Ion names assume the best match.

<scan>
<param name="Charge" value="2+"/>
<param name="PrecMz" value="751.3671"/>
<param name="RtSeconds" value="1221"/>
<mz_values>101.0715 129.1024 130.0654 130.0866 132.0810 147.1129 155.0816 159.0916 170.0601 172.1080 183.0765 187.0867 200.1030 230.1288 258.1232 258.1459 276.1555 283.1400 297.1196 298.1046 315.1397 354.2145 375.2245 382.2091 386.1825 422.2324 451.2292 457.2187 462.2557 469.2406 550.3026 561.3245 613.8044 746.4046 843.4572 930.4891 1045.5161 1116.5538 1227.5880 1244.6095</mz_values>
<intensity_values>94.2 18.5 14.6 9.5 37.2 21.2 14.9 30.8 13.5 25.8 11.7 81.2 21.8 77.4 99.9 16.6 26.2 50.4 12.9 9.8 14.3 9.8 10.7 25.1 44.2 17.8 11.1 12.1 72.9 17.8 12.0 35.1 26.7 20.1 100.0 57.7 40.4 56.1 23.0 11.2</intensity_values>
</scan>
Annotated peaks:
- y1, 147.1129
- y2, 276.1555
- y3, 375.2245
- y4, 462.2557
- y5, 561.3245
- y7, 746.4046
- y8, 843.4572
- y8^2, 422.2324
- y9, 930.4891
- y10, 1045.5161
- y11, 1116.5538
- y12, 1244.6095
- b2, 258.1232
- b3, 386.1825
- b4, 457.2187
- y1-18, 129.1024
- y1-17, 130.0866
- y2-18, 258.1459
- y12-17, 1227.5880
- y12-18^2, 613.8044
- a2, 230.1288
- internal PG, 155.0816
- internal QA-28, 172.1080
- internal QA, 200.1030
- internal PGQ, 283.1400
- internal PGQV, 382.2091
- internal PGQVS, 469.2406
- imm. Q, 101.0715
- imm. W, 159.0916
Proposed peptide: AWQADSPGQVSVEK, 0.99
Molecular formula: C65H100N18O23
Calculated monoisotopic mass: 1500.7209 Da
Precursor mass error: -0.8 ppm
Cleavages seen: 11 of 13
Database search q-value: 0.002
Precursor neutral mass: 1500.720 Da
Residues whose order the peaks leave open: A1-W2, G8-Q9

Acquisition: The sample comes from Methylomonas sp. Sample details: strain: DH-1; material: cells; medium: nitrate mineral salts medium with 20% methane. Digestion: trypsin. Which instrument and fragmentation? Q Exactive Plus and HCD.